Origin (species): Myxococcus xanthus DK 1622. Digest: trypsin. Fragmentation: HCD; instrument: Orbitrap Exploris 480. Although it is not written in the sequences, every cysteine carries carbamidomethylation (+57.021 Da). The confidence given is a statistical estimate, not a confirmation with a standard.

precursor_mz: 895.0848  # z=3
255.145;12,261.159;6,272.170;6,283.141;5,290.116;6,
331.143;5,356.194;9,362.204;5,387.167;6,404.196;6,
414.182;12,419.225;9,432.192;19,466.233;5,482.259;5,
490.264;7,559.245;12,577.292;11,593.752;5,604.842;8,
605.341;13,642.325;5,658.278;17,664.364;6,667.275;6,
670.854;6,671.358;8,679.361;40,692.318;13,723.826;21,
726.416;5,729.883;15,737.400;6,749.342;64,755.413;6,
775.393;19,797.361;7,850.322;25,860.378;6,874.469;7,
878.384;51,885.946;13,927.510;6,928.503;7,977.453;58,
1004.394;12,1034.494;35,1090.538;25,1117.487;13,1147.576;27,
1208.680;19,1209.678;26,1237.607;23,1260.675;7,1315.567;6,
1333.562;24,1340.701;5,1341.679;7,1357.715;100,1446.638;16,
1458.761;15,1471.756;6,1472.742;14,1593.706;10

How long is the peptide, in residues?
Residues: 27.

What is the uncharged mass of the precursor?
2682.233 Da, calculated as (m/z − 1.00728) × 3.

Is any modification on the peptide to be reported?
No, none.

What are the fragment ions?
362.20: y4+
419.23: y5+
490.26: y6+
577.29: y7+
692.32: y8+
749.34: y9+
850.32: b8+
860.38: y10-H2O+
878.38: y10+
977.45: y11+
1004.39: b10+
1090.54: y12+
1117.49: b11+
1237.61: y13+
1315.57: b13-H2O+
1333.56: b13+
1446.64: b14+
1593.71: b15+

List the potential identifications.
- LADCSSTDPGLSELFIVEGDSAGGSAK | high, 99%

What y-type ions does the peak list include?
y4, y5, y6, y7, y8, y9, y10, y11, y12 and y13.

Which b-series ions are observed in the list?
b8, b10, b11, b13, b14 and b15.